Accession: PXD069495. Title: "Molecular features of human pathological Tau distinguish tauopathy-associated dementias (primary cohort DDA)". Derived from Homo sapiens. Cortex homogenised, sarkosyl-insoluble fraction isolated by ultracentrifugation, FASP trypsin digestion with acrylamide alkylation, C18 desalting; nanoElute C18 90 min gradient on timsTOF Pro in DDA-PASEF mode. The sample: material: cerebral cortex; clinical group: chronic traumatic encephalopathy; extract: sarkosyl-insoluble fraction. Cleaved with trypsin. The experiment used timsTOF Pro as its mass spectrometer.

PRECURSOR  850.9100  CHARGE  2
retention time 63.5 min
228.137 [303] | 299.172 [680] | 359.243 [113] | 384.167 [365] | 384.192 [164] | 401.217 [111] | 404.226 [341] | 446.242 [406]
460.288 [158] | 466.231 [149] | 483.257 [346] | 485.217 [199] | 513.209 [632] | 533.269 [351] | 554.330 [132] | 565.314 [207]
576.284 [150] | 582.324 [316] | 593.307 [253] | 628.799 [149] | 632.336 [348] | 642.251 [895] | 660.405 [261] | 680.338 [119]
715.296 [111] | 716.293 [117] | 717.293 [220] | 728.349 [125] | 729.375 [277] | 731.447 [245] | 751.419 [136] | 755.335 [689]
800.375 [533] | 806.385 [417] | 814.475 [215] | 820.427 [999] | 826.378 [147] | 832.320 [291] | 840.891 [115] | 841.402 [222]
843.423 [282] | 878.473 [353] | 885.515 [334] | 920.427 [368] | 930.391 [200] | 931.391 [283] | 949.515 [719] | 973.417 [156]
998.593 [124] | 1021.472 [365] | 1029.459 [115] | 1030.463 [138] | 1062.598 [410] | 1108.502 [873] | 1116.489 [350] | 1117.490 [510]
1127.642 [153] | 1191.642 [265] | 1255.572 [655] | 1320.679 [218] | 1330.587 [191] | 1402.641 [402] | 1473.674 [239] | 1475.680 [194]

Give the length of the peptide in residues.
15 residues.

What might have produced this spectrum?
NIAFFSTNC[Propionamide]VEGTAR
Conf.: confident

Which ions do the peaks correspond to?
228.14 b2, 299.17 b3, 404.23 y4, 446.24 b4, 533.27 y5, 565.31 a5, 576.28 b5-17, 593.31 b5, 632.34 y6, 680.34 b6, 806.39 y7, 920.43 y8, 1021.47 y9, 1108.50 y10, 1255.57 y11, 1402.64 y12, 1473.67 y13

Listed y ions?
y4, y5, y6, y7, y8, y9, y10, y11, y12 and y13.

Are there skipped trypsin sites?
None were missed.